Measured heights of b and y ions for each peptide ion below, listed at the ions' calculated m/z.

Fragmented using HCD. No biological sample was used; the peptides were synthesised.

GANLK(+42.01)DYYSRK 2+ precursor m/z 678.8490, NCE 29
831.400|1000 y6
1001.505|1000 y7
243.109|590 b3
614.820|480 y9^2
716.373|480 y5
557.798|320 y8^2
650.338|290 y10^2
356.193|270 b4
553.309|250 y4
1114.589|210 y8
147.113|200 y1
390.246|150 y3
501.256|150 y7^2
526.298|150 b5
129.066|120 b2
1210.585|50 b10
641.325|40 b6
303.214|30 y2

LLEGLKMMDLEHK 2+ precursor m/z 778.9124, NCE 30
284.172|1000 y2
1031.501|890 y8
903.406|710 y7
227.175|600 b2
665.828|590 y11^2
526.298|530 y4
1273.653|460 b11
413.239|360 b4
601.307|330 y10^2
772.366|330 y6
1201.607|290 y10
147.113|270 y1
722.370|270 y12^2
641.325|260 y5
705.860|250 b12^2
1330.649|250 y11
1144.585|180 y9
785.459|90 b7
516.254|70 y8^2
654.419|60 b6
1410.712|60 b12
356.218|40 b3

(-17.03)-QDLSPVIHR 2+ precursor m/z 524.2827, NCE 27
621.383|1000 y5
311.195|760 y5^2
427.182|330 b4
354.711|320 y6^2
425.262|320 y3
312.178|290 y2
340.150|200 b3
175.119|120 y1
708.415|110 y6
623.304|90 b6
411.253|70 y7^2
873.446|30 b8
736.388|20 b7
262.669|10 y4^2

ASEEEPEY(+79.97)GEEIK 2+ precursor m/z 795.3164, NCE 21
1044.429|1000 y8
546.204|460 b5
1173.471|150 y9
716.282|140 y11^2
417.162|130 b4
522.718|110 y8^2
651.760|70 y10^2
575.304|60 y5
759.798|60 y12^2
1302.514|60 y10
818.333|50 y6
147.113|40 y1
288.119|40 b3
587.239|40 y9^2
1015.329|40 b8
772.300|30 b7
1443.520|30 b12
260.197|20 y2
947.376|20 y7
159.076|10 b2
1330.436|10 b11

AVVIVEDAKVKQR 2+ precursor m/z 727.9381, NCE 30
270.181|1000 b3
1072.611|740 y9
973.543|720 y8
642.885|640 y11^2
593.351|560 y10^2
383.265|460 b4
171.113|410 b2
1185.695|370 y10
536.809|340 y9^2
729.473|330 y6
844.500|330 y7
530.341|160 y4
431.272|150 y3
175.119|140 y1
658.436|130 y5
1284.763|130 y11
482.334|120 b5
303.178|80 y2
487.275|70 y8^2
692.420|70 y12^2
1024.604|60 b10
726.403|50 b7
797.440|40 b8
422.754|30 y7^2
611.376|20 b6
365.240|10 y6^2

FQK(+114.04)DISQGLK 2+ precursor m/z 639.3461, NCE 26
1002.558|1000 y8
760.420|540 y7
276.134|360 b2
147.113|250 y1
518.272|220 b3
532.309|220 y5
645.393|220 y6
501.783|210 y8^2
565.812|190 y9^2
746.383|170 b5
317.218|160 y3
633.299|130 b4